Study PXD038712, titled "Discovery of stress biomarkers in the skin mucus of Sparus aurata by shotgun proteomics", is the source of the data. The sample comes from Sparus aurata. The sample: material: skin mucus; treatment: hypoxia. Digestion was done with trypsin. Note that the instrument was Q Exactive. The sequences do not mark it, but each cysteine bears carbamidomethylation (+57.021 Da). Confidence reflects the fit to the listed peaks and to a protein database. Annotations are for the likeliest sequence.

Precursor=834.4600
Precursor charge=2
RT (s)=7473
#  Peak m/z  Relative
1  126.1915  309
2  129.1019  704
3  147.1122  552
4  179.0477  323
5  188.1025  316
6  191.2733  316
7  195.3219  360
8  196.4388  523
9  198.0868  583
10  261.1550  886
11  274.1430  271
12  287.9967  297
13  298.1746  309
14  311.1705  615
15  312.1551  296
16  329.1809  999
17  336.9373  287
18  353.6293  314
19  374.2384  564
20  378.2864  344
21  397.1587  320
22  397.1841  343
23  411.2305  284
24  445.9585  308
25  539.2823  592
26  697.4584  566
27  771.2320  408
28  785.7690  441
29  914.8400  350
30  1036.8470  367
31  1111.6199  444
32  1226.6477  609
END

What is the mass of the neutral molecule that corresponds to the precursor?
Computed: 1666.905 Da. Method: (m/z − 1.00728) × 2.

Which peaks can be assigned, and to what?
147.1122 y1 +K; 261.1550 y2 +N; 374.2384 y3 +I; 697.4584 y6 +PLI; 1111.6199 y9 +WNN; 1226.6477 y10 +D; 329.1809 b3 +QSI; 129.1019 y1-18; 198.0868 b2-18; 311.1705 b3-18; 312.1551 b3-17; 539.2823 b5-18; 188.1025 a2

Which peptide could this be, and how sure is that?
QSIIDWNNPLIINK [0.99]

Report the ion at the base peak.
m/z 329.1809 = b3; the first 3 residues (QSI), charge 1+.

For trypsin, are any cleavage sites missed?
No site was missed.

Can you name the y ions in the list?
y1, y2, y3, y6, y9 and y10.